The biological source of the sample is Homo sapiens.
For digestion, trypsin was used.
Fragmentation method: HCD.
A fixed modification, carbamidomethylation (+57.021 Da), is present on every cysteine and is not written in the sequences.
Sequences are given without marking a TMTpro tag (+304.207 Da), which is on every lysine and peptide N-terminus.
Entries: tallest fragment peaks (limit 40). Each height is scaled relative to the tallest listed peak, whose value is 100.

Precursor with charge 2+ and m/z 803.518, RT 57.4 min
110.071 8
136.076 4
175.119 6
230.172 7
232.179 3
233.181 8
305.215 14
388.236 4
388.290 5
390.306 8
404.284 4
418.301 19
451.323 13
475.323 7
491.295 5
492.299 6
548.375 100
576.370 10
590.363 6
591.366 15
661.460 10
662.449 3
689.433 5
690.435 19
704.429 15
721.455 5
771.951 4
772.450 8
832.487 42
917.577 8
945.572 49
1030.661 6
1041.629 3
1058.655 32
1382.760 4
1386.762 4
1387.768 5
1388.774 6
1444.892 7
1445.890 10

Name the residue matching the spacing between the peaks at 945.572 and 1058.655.
Subtraction gives 113.083, which matches the residue mass of leucine or isoleucine (L/I) (113.084).

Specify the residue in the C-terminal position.
K, that is, lysine.

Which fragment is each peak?
451.323 = y1 +K; 548.375 = y2 +P; 661.460 = y3 +I; 1030.661 = y6 +QQL; 418.301 = b1 +L; 475.323 = b2 +G; 576.370 = b3 +T; 704.429 = b4 +Q; 832.487 = b5 +Q; 945.572 = b6 +L; 1058.655 = b7 +I; 1041.629 = b7-NH3; 390.306 = a1; 917.577 = a6; 305.215 = cleaved tag

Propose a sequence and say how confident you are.
* LGTQQLIPK (prob. 99%)

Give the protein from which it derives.
Rho guanine nucleotide exchange factor 16 (ARHGEF16, Q5VV41), residues 83 to 91.

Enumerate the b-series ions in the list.
b1, b2, b3, b4, b5, b6 and b7.

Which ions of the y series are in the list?
y1, y2, y3 and y6.